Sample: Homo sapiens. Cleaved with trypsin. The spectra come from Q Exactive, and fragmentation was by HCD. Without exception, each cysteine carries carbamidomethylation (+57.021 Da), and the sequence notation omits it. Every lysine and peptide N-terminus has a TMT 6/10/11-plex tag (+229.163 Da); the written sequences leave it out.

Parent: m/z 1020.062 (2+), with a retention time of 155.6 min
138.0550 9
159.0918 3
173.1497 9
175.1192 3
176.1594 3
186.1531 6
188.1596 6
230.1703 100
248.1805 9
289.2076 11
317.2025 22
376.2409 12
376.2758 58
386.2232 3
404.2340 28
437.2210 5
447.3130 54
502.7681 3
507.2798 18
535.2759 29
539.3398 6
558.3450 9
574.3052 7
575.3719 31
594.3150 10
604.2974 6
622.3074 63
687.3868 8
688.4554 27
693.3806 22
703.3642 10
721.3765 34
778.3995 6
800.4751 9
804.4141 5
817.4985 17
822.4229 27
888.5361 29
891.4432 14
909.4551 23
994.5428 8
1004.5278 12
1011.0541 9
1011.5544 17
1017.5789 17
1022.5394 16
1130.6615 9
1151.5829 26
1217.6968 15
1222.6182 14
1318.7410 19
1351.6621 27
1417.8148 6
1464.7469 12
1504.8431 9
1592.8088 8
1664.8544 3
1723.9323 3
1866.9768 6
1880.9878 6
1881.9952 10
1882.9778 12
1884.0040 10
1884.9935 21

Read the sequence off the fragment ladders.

The precursor ion (m/z 1020.062, charge 2+) has a neutral mass of 2038.109 Da.

Reading from the C-terminal end, the y series starts at water plus a proton (19.018):
y1 376.2758: +357.2580 = K(+229.16)
y2 447.3130: +71.0372 = A
y3 575.3719: +128.0589 = Q
y4 688.4554: +113.0835 = L/I
y5 817.4985: +129.0431 = E
y6 888.5361: +71.0376 = A
y7 1017.5789: +129.0428 = E
y8 1130.6615: +113.0826 = L/I
y9 1217.6968: +87.0353 = S
y10 1318.7410: +101.0442 = T
y11 1417.8148: +99.0738 = V
y12 1504.8431: +87.0283 = S
Step from the last y ion to MH+: 534.27 = a gap, left open

For the b series, read from the N-terminus and start from a proton (1.007):
b1 317.2025: +316.1952 = S with the terminal +229.16
b2 404.2340: +87.0315 = S
b3 535.2759: +131.0419 = M
b4 622.3074: +87.0315 = S
b5 721.3765: +99.0691 = V
b6 822.4229: +101.0464 = T
b7 909.4551: +87.0322 = S
b8 1022.5394: +113.0843 = L/I
b9 1151.5829: +129.0435 = E
b10 1222.6182: +71.0353 = A
b11 1351.6621: +129.0439 = E
b12 1464.7469: +113.0848 = L/I
b13 1592.8088: +128.0619 = Q
Difference between MH+ less water and the last b ion: 428.30 = a gap that could be A + K(+229.16)

The matched peptide is SSMSVTSLEAELQAK, calculated mass 2038.102 Da. Caveat: nothing in these steps tells L from I.

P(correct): 99%
Peak assignments: {"230.1703": "tag ion", "622.3074": "b4", "376.2758": "y1", "447.3130": "y2", "721.3765": "b5", "575.3719": "y3", "535.2759": "b3", "888.5361": "y6", "404.2340": "b2", "688.4554": "y4", "1351.6621": "b11", "822.4229": "b6", "1151.5829": "b9", "909.4551": "b7", "317.2025": "b1", "693.3806": "a5", "1318.7410": "y10", "507.2798": "a3", "1017.5789": "y7", "817.4985": "y5", "1011.5544": "parent-NH3++", "1022.5394": "b8", "1217.6968": "y9", "1222.6182": "b10", "891.4432": "b7-H2O", "1004.5278": "b8-H2O", "376.2409": "a2", "1464.7469": "b12", "289.2076": "a1", "594.3150": "a4", "703.3642": "b5-H2O", "1130.6615": "y8", "800.4751": "y5-NH3", "1504.8431": "y12", "1011.0541": "parent-H2O++", "558.3450": "y3-NH3", "1592.8088": "b13", "994.5428": "a8", "1417.8148": "y11", "604.2974": "b4-H2O", "804.4141": "b6-H2O", "386.2232": "b2-H2O"}